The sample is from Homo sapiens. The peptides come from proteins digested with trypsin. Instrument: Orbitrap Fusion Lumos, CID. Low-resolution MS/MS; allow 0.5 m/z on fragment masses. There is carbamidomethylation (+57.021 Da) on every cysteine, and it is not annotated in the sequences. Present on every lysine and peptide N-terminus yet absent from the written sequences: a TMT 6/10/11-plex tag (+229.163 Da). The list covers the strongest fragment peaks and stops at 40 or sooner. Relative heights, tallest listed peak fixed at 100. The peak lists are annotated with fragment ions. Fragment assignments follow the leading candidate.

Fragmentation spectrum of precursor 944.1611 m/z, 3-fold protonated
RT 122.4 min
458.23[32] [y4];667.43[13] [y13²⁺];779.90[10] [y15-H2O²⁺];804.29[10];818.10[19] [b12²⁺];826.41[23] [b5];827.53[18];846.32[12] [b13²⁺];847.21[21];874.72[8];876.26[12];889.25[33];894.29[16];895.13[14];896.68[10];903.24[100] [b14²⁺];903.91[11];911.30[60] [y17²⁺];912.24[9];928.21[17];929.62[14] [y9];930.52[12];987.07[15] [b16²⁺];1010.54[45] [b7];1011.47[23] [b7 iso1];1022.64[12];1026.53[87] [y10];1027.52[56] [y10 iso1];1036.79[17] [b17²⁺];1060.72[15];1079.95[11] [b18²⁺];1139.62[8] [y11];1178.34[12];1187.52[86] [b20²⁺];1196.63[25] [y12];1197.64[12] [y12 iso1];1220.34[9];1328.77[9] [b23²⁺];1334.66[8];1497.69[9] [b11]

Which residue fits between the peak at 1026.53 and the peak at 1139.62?
The gap comes to 113.09. The residue that fits is leucine or isoleucine (L/I), residue mass 113.08.

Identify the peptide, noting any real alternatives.
YSAFQLAPFQDHGLPAVSVDSPVR
Certainty: 99%

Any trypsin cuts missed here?
It has none.

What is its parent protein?
USP6 N-terminal-like protein (USP6NL, Q92738), residues 764 to 787.

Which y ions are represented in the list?
y4, y9, y10, y11, y12, y13 and y17.

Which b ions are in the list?
b5, b7, b11, b12, b13, b14, b16, b17, b18, b20 and b23.